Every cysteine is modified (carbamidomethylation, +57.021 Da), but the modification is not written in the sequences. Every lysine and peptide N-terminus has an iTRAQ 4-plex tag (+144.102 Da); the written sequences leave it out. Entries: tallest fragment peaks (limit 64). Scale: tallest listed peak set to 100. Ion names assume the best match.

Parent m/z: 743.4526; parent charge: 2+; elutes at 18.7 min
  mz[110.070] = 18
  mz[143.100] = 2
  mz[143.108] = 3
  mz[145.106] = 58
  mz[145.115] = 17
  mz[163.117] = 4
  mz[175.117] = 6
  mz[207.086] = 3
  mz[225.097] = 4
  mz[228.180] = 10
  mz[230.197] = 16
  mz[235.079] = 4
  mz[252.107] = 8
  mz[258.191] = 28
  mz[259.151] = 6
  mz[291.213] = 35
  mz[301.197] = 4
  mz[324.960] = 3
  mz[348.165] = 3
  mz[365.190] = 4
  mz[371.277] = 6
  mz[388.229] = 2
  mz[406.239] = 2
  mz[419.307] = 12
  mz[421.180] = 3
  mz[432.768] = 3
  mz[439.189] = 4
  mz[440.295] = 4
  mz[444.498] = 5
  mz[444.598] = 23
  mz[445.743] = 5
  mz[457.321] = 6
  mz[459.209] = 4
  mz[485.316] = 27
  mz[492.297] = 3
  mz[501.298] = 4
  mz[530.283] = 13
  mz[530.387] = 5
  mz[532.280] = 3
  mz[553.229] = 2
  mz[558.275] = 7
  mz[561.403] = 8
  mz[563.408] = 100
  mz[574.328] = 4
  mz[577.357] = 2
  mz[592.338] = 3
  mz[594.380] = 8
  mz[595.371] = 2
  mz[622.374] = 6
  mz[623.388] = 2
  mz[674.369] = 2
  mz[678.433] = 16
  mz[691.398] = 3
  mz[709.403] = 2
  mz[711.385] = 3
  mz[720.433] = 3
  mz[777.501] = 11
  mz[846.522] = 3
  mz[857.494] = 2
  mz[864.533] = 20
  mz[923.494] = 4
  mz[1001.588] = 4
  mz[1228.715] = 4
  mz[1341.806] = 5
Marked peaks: 291.21 -> y(1) +K, 563.41 -> y(2) +K, 678.43 -> y(3) +D, 777.50 -> y(4) +V, 864.53 -> y(5) +S, 432.77 -> y(5) 2+, 1001.59 -> y(6) +H, 501.30 -> y(6) 2+, 1228.72 -> y(8) +LN, 258.19 -> b(1) +I, 371.28 -> b(2) +L, 485.32 -> b(3) +N, 622.37 -> b(4) +H, 709.40 -> b(5) +S, 923.49 -> b(7) +VD, 846.52 -> y(5)-H2O, 492.30 -> y(6)-H2O 2+, 691.40 -> b(5)-H2O, 230.20 -> a(1), 457.32 -> a(3), 594.38 -> a(4), 207.09 -> internal-HS-H2O, 225.10 -> internal-HS, 252.11 -> internal-NH, 365.19 -> internal-LNH, 388.23 -> internal-DK, 439.19 -> internal-HSVD, 574.33 -> internal-SVDK, 110.07 -> Imm-H, 145.11 -> intact tag, 623.39 -> b(4) 13C
Peptide: ILNHSVDKK
Assignment confidence: probable, 85%
Other possibilities: IINHSVDKK, outside chance, 5%
The I/L forms fit the peaks equally well.
Formula: C58[13C]9H116N17[15N]3O17
Monoisotopic mass: 1484.9040 Da
Precursor error: -9.0 ppm
Share of listed intensity explained: 70%
Backbone bonds with an ion: 8 of 8

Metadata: The sample derives from Homo sapiens. Recorded for this sample: strain: HCT116; material: cells; health: colorectal cancer; itraq mix: metastatic clone (116, 117) vs non-metastatic parent clone (114, 115). Proteolysis was carried out with trypsin. Mass spectrometer: LTQ Orbitrap Velos.